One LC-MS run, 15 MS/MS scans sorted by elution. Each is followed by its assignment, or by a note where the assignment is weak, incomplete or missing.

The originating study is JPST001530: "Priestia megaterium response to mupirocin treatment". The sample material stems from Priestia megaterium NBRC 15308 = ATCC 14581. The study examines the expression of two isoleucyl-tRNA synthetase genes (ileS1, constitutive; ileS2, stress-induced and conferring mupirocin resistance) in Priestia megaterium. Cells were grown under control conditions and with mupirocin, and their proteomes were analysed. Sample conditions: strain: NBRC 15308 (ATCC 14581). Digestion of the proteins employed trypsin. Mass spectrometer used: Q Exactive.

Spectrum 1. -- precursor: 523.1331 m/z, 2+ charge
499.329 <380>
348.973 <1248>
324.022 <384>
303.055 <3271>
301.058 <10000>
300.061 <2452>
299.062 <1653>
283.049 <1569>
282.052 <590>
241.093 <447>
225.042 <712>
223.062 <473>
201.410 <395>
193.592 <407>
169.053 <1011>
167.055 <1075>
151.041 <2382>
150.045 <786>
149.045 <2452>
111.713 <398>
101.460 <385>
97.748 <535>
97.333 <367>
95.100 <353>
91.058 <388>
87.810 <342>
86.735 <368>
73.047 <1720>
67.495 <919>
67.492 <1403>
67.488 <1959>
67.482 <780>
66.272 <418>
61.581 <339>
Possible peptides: none found

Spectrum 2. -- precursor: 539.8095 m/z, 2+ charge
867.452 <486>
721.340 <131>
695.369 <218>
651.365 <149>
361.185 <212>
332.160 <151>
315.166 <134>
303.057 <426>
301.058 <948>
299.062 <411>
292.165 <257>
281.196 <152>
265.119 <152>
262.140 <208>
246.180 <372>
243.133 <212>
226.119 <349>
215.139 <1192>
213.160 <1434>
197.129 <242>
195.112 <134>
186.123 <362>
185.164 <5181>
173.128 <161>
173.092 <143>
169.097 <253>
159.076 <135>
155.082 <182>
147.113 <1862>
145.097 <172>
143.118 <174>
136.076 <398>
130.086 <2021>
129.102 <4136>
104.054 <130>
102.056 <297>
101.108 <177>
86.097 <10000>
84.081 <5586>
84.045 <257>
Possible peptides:
1. LEGKEYIVK - 30%
Peaks accounted for: 84.045: immonium E-H2O, 84.081: immonium K-NH3, 86.097: immonium L/I, 101.108: immonium K, 102.056: immonium E, 129.102: y1-H2O, 130.086: y1-NH3, 136.076: immonium Y, 147.113: y1, 185.164: internal IV-CO, 186.123: internal GK, 213.160: internal IV, 215.139: a2, 243.133: b2, 246.180: y2, 315.166: internal EGK, 651.365: y5

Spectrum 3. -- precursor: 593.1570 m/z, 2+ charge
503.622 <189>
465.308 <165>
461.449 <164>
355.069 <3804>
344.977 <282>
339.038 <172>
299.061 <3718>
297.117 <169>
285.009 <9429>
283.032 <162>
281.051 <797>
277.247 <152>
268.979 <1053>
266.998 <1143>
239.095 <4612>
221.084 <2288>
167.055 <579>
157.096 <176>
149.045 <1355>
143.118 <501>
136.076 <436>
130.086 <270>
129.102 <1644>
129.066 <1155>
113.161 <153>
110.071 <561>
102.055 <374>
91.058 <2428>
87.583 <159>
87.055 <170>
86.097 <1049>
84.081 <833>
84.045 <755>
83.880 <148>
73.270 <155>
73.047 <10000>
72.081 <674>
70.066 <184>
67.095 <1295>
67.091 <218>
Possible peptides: unassigned

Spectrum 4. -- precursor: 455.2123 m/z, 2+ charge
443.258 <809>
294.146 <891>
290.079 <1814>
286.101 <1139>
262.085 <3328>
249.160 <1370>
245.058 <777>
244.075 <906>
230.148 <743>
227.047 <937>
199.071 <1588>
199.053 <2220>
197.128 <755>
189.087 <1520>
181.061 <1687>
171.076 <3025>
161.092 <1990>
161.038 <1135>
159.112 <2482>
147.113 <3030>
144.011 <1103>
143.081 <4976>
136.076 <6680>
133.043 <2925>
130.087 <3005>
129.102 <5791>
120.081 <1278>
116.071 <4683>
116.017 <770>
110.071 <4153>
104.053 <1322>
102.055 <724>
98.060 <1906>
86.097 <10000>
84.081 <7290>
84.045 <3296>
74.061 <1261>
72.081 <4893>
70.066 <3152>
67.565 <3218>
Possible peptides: none found

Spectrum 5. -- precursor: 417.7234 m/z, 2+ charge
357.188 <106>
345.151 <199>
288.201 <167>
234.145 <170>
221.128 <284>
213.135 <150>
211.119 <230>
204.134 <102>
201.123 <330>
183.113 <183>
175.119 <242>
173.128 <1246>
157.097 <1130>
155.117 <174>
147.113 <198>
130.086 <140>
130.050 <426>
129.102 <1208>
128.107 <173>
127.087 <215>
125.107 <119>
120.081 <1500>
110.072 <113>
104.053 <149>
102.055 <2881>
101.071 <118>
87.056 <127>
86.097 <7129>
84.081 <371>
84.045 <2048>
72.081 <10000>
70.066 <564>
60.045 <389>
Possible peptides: unknown

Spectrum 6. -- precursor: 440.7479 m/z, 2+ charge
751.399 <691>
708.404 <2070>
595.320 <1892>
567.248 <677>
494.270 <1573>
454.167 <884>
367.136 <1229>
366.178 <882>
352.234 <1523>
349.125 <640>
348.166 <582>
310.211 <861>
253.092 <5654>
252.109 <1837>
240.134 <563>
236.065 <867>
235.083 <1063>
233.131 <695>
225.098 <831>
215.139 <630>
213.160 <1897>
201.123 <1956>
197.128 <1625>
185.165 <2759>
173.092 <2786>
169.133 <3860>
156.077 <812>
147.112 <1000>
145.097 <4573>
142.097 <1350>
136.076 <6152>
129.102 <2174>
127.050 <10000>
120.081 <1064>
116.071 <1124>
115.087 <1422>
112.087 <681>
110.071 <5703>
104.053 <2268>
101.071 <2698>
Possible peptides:
1. TALTYGVR - 35%
Peaks accounted for: 112.087: immonium R-NH3, 136.076: immonium Y, 145.097: a2, 173.092: b2, 494.270: y4, 595.320: y5, 708.404: y6

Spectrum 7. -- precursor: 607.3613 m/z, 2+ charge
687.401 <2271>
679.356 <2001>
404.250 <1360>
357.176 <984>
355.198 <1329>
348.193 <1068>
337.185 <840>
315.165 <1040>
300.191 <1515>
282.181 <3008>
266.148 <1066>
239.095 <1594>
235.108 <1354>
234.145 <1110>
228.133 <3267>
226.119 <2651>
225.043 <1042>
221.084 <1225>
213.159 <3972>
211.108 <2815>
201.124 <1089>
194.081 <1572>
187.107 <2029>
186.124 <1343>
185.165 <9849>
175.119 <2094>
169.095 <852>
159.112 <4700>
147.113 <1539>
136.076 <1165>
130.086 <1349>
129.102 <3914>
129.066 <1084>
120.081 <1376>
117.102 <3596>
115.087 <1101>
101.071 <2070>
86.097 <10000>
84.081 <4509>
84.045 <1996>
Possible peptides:
1. LVSVQPSVAVSK - 90%
Peaks accounted for: 84.045: immonium Q-NH3, 84.081: immonium K-NH3, 86.097: immonium L/I, 101.071: immonium Q, 129.102: y1-H2O, 130.086: y1-NH3, 147.113: y1, 185.165: a2, 213.159: b2, 234.145: y2, 282.181: b3-H2O, 300.191: b3, 315.165: internal SVQ, 355.198: internal PSVA, 404.250: y4, 687.401: y7

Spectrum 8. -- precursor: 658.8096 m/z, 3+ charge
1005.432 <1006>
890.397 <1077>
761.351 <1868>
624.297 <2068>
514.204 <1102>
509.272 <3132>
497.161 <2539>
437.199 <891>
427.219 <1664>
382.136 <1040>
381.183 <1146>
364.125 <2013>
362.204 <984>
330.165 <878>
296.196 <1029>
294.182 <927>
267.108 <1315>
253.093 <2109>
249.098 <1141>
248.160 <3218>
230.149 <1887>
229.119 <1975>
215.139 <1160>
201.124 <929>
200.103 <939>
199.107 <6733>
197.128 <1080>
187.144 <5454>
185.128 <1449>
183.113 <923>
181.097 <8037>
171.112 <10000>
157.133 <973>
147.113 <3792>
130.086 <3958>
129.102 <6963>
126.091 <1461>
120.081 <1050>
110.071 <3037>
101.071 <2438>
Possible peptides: unidentified

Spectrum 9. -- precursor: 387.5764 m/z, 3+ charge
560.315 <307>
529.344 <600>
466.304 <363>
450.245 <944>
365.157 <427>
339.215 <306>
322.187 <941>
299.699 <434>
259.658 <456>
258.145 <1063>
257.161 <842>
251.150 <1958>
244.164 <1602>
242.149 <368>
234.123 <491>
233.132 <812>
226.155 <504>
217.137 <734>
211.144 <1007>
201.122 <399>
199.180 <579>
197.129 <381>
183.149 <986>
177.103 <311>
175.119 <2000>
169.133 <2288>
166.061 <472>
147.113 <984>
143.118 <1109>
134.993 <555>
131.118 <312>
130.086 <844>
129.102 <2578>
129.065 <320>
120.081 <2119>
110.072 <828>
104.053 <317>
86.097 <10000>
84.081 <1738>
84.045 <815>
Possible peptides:
1. IHAQLPLIQK - 90%
Peaks accounted for: 84.045: immonium Q-NH3, 84.081: immonium K-NH3, 86.097: immonium L/I, 110.072: immonium H, 129.102: y1-H2O, 130.086: y1-NH3, 147.113: y1, 183.149: internal LP-CO, 211.144: internal LP, 242.149: internal QL, 251.150: b2, 257.161: y2-H2O, 258.145: y2-NH3, 299.699: y5++, 322.187: b3, 450.245: b4

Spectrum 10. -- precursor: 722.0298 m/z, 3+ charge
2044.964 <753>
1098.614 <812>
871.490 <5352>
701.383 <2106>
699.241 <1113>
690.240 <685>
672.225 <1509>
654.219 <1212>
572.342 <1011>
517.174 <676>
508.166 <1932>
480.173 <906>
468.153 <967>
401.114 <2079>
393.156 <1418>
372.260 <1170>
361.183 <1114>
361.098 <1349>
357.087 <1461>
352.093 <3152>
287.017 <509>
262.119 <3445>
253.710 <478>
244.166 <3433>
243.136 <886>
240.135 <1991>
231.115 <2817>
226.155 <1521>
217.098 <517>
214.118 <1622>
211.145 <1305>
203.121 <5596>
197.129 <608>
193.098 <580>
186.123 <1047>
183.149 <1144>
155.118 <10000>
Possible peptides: not identified

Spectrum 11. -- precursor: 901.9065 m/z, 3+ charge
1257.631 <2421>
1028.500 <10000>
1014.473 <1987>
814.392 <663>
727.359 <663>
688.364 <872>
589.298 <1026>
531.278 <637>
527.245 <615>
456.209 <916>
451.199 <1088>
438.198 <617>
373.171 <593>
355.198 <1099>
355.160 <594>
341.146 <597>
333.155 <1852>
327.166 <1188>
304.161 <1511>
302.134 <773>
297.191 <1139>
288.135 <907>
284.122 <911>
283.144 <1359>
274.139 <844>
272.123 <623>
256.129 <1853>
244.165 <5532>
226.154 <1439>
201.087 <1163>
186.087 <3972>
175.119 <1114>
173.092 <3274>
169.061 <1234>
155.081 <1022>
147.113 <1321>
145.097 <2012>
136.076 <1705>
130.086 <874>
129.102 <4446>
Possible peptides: unknown

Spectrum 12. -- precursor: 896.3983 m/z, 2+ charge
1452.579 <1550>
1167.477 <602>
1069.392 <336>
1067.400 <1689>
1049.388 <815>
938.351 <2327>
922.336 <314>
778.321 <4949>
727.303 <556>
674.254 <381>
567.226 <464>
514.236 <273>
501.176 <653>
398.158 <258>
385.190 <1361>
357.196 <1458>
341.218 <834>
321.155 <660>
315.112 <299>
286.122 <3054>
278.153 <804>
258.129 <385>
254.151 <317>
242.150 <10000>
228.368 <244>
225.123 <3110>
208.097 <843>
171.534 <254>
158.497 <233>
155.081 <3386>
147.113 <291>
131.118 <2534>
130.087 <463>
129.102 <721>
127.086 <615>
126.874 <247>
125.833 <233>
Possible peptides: unidentified

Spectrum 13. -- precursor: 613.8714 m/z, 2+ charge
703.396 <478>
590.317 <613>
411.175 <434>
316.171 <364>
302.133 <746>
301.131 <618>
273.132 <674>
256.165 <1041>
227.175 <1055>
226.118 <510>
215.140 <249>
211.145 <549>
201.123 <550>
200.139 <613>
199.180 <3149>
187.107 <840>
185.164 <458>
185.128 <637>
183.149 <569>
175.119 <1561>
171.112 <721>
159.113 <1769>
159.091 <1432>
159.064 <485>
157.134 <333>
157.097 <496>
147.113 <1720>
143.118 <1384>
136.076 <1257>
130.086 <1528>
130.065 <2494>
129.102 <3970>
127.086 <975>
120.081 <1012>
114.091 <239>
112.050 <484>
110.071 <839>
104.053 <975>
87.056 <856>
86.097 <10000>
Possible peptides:
1. LISPLLSQVEK - 75%
Peaks accounted for: 86.097: immonium L/I, 129.102: y1-H2O, 130.086: y1-NH3, 147.113: y1, 199.180: a2, 227.175: b2, 590.317: y5, 703.396: y6

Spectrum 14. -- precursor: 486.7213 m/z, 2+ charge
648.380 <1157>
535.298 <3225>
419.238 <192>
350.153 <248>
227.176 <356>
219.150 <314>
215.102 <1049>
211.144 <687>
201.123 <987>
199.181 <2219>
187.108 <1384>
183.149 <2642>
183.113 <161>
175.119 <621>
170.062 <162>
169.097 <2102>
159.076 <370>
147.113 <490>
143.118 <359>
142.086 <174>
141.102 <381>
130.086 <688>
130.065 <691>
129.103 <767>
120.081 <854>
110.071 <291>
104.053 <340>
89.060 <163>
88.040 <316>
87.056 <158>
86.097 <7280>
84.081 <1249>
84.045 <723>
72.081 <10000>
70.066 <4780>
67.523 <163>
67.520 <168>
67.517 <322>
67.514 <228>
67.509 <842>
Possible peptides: no confident match

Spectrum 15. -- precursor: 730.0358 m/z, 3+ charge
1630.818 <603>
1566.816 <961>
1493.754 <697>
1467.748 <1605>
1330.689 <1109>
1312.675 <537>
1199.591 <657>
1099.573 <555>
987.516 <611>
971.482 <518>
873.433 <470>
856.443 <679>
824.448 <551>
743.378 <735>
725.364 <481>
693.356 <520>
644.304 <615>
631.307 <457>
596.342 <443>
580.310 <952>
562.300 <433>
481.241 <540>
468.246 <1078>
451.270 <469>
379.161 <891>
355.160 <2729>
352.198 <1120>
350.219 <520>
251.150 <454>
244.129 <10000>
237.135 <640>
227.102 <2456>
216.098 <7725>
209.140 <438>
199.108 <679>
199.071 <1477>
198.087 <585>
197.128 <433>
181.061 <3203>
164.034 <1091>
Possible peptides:
1. SQYPEQLKDLYETLHVPQ - 60%
Peaks accounted for: 197.128: internal VP, 198.087: b2-H2O, 199.071: b2-NH3, 209.140: internal HV-CO, 216.098: b2, 227.102: y2-NH3, 237.135: internal HV, 244.129: y2, 251.150: internal LH, 350.219: internal LHV, 352.198: internal TLH, 355.160: internal PEQ, 379.161: b3, 451.270: internal TLHV, 468.246: internal PEQL, 481.241: internal ETLH, 596.342: internal PEQLK, 1099.573: y9, 1566.816: y13-NH3